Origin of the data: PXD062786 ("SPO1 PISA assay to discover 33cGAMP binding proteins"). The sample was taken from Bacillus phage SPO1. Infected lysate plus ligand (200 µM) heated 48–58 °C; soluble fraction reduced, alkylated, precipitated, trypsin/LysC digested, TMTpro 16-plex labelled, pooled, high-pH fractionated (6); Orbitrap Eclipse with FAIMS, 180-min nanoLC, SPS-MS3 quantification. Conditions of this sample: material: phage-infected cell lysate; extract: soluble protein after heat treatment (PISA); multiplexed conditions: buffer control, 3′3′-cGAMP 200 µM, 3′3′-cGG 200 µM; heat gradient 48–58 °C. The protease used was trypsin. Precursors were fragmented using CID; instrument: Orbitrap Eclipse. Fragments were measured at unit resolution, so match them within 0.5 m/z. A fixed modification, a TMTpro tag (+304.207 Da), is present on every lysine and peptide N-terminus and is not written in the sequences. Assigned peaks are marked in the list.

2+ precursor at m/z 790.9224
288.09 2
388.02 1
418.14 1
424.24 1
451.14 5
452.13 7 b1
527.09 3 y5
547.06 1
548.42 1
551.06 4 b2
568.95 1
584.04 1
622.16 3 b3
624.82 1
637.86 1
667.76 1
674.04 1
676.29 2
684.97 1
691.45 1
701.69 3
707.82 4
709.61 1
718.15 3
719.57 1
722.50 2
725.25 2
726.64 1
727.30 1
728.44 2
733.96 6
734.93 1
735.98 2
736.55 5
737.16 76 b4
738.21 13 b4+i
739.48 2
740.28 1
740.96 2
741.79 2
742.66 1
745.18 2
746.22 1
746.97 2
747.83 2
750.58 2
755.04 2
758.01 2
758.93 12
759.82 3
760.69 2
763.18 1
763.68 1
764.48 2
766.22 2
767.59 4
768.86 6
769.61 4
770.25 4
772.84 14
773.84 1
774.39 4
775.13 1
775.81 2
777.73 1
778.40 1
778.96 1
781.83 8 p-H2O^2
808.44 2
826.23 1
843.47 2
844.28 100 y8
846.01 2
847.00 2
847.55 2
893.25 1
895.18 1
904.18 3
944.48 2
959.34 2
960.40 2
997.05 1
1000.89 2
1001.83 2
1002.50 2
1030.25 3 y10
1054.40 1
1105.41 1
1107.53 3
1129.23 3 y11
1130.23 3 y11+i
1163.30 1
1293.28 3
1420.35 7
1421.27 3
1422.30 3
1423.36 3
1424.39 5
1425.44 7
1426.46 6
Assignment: FVADPYGPPGTR - 0.95
Elemental formula: C67[13C]7H110N16[15N]2O20 | Calculated monoisotopic mass: 1579.8319 Da | Error: -1.1 ppm | Share of listed intensity explained: 50% | Cleavages seen: 5 of 11 | Neutral mass: 1579.830 Da | Stretches of unproven order: P5-G7, P8-R12